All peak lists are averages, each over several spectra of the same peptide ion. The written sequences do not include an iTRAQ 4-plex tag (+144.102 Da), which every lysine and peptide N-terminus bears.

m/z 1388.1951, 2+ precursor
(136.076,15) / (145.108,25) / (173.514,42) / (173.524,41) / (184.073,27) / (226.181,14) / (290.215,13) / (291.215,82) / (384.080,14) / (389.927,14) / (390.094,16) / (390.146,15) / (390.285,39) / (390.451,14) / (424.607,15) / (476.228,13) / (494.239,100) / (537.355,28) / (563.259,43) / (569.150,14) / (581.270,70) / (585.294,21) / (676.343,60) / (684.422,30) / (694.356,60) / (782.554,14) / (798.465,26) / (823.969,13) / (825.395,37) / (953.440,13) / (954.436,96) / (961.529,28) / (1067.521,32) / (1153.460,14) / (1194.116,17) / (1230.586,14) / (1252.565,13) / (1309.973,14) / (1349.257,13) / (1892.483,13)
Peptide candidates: {"YADSIMELYNLEDIYNFFVK": "high"}
Modifications: only the fixed ones
Elemental formula: C125[13C]6H191N25[15N]2O37S
Share of listed intensity explained: 68%
Cleavages seen: 13 of 19
Identified fragments: imm. Y = 136.076; tag ion = 145.108; y1 = 291.215; y2 = 390.285; b3-H2O = 476.228; b3 = 494.239; y3 = 537.355; b4-H2O = 563.259; b4 = 581.270; b5-H2O = 676.343; y4 = 684.422; b5 = 694.356; y5 = 798.465; b6 = 825.395; b7 = 954.436; y6 = 961.529; b8 = 1067.521; b9 = 1230.586

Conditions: Origin (species): Plasmodium falciparum. Spectra were acquired by HCD fragmentation.